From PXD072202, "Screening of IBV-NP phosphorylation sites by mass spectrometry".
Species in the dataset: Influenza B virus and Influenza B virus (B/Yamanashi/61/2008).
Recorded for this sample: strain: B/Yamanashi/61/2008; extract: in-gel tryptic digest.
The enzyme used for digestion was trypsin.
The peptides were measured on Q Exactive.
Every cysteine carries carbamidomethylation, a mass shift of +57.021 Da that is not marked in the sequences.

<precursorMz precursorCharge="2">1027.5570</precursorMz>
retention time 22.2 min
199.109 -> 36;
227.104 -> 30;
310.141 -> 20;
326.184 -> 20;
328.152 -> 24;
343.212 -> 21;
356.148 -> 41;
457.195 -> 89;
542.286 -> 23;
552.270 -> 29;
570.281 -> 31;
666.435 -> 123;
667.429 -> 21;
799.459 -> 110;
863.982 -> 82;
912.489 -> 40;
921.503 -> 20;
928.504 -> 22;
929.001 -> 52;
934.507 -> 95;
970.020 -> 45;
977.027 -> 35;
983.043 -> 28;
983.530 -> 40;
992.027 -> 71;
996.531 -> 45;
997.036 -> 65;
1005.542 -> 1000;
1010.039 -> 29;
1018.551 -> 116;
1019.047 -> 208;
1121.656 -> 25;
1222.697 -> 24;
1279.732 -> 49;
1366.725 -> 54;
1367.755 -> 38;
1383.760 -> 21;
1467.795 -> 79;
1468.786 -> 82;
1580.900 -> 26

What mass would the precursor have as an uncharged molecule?
(m/z − 1.00728) × 2 = 2053.099 Da.

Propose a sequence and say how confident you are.
TPEEITSGTSGATRPIIRPA
Confidence: confident
Could also be: n/a

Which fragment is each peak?
ion	m/z
b2	199.109
internal-PE	227.104
b3-H2O	310.141
y3-NH3	326.184
b3	328.152
y3	343.212
internal-PEE	356.148
b4	457.195
a5	542.286
b5-H2O	552.270
b5	570.281
y6	666.435
y16 2+	799.459
y17 2+	863.982
y18 2+	928.504
b18 2+	934.507
y19 2+	977.027
parent-H2O 2+	1018.551
parent-NH3 2+	1019.047
y11-NH3	1121.656
y12-NH3	1222.697
y13-NH3	1279.732
y15-NH3	1467.795
y15-NH3 M+1	1468.786
y16-NH3	1580.900

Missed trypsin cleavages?
No site was missed.

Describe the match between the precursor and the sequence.
The theoretical value, m/z 1027.5475, yields a relative error of +9.3 ppm.

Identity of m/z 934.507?
The ion observed at m/z 934.507 is b18 2+. It represents the first 18 residues (TPEEITSGTSGATRPIIR), charge 2+.